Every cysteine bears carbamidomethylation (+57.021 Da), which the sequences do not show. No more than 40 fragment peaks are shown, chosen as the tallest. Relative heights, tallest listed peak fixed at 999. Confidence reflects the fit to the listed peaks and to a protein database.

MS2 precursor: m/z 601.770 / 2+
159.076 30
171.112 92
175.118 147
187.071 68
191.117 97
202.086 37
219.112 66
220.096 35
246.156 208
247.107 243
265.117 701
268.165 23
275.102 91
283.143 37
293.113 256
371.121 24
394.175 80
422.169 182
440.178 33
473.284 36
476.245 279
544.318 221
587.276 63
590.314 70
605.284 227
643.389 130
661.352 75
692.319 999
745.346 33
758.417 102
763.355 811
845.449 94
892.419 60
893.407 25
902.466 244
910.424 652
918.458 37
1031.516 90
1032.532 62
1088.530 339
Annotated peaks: {"159.076": "int AS", "175.118": "y1", "191.117": "int FA-CO", "219.112": "int FA", "246.156": "y2", "265.117": "a2", "275.102": "b2-H2O", "293.113": "b2", "422.169": "b3-H2O", "440.178": "b3", "476.245": "y4", "587.276": "y5-H2O", "605.284": "y5", "692.319": "y6", "745.346": "y7-H2O", "763.355": "y7", "892.419": "y8-H2O", "910.424": "y8"}
Peptide matches:
1. EYFASETEAR 99%
Mods: none
Theoretical neutral mass: 1201.5251 Da
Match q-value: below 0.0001
Protein match: NADP-dependent malic enzyme (B9G79_09885, A0A1Z3N8R4)
Likely interfering peptide: IGEGSDVAQAVR, 2+, precursor 601.31. Ions: b2 171.112, y4 473.284, y5 544.318, y6 643.389, y7 758.417, y8 845.449, y9 902.466, y10 1031.516, y11 1088.530

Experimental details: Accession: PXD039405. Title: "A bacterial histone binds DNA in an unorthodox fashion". Recorded for this sample: organism: Bdellovibrio bacteriovorus; material: cells; extract: whole cell extract; method: Q Exactive, HCD, 120 min gradient. The protein sample was treated with trypsin for digestion. Frag. method: HCD.